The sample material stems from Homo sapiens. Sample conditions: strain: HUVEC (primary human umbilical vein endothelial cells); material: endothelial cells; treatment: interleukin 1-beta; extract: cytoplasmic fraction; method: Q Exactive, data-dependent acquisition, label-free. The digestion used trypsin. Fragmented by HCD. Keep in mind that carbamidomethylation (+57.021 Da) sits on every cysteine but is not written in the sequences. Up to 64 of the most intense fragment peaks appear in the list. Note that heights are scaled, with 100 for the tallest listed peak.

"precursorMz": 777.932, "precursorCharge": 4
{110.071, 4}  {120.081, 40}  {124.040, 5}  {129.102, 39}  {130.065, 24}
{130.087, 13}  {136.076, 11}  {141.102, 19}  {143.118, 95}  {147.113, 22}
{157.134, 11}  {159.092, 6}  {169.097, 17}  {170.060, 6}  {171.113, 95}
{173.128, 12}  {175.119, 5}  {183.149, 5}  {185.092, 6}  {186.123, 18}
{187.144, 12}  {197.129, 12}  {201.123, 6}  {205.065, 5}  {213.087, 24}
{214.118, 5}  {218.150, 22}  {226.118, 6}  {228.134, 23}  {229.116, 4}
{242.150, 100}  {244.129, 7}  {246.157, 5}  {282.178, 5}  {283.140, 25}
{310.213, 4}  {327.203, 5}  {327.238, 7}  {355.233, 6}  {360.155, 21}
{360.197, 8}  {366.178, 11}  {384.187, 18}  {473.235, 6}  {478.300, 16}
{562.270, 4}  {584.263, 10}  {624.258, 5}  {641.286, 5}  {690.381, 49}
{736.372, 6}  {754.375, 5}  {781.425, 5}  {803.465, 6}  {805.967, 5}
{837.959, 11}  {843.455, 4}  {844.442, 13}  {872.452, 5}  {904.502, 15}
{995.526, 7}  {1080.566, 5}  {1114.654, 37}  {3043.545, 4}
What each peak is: 147.113: y1 | 218.150: y2 | 478.300: y4 | 690.381: y6 | 803.465: y7 | 904.502: y8 | 1114.654: y10 | 781.425: y14++ | 837.959: y15++ | 171.113: b2 | 242.150: b3 | 355.233: b4 | 995.526: b11 | 129.102: y1-H2O | 130.087: y1-NH3 | 201.123: y2-NH3 | 143.118: a2 | 327.238: a4 | 141.102: internal-PA-CO | 169.097: internal-PA | 185.092: internal-PD-CO | 186.123: internal-NV-CO | 205.065: internal-GM[Oxidation] | 213.087: internal-PD | 214.118: internal-NV | 228.134: internal-LN | 244.129: internal-DK | 283.140: internal-PAN | 327.203: internal-LNV | 360.155: internal-PDF | 384.187: internal-PANT | 120.081: immonium F
Ranking:
#1 GIALPANTAEGLLNVIGM[Oxidation]DKPLTLPDFLAK (confidence 0.90)
Chemical formula: C141H234N34O42S | Monoisotopic mass: 3107.6941 Da | Share of listed intensity explained: 77% | Backbone bonds with an ion: 13 of 29 | From protein: Adenosine deaminase (ADA, P00813) | Protein's organism: Homo sapiens | Precursor neutral mass: 3107.699 Da | Residues whose order the peaks leave open: G1-I2, P5-G11, L12-V15, G17-K20, P21-L22, P25-D26, F27-L28